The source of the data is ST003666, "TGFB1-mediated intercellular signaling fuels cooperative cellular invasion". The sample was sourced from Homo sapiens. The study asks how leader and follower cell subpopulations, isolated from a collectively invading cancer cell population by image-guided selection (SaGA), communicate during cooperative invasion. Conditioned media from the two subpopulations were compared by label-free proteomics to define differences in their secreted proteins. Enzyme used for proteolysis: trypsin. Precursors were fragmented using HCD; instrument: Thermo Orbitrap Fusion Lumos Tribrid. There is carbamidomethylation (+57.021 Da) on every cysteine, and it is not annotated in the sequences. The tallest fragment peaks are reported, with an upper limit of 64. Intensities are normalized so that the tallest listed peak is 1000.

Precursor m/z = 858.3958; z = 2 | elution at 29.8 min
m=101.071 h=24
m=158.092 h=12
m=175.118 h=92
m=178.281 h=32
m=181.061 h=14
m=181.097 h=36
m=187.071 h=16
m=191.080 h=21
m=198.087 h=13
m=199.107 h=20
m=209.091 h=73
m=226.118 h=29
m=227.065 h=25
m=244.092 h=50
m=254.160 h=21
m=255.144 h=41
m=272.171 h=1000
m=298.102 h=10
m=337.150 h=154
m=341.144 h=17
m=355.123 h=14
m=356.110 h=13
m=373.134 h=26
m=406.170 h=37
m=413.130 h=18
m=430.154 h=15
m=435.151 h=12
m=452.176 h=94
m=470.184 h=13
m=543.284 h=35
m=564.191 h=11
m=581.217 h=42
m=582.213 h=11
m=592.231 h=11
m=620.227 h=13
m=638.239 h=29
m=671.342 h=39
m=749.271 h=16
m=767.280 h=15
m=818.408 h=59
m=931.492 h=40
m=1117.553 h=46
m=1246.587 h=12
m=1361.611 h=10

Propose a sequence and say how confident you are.
EPQDEGELFQGVDPR
Match probability: 0.99
Alternatives: none

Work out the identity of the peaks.
ion	m/z
y2	272.171
b3-H2O	337.150
b4-H2O	452.176
y1	175.118
b2-H2O	209.091
y7	818.408
internal-QD	244.092
y10	1117.553
b5-H2O	581.217
y2-NH3	255.144
y8	931.492
y6	671.342
y5	543.284
internal-PQ	226.118
b6-H2O	638.239
internal-QDE	373.134
immonium Q	101.071
y2-H2O	254.160
a2	199.107
internal-PQD	341.144
internal-EG	187.071
internal-QDEG	430.154
b7-H2O	767.280
internal-QDE-H2O	355.123
b4	470.184
y11	1246.587
y1-NH3	158.092
y12	1361.611

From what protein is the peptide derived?
Neurosecretory protein VGF (VGF, O15240), residues 66 to 80.

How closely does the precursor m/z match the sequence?
With a calculated m/z of 858.3972, the error comes to -1.6 ppm.

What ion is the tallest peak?
The peak at m/z 272.171 belongs to y2, i.e. the last 2 residues (PR), charge 1+.

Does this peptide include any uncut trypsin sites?
Zero.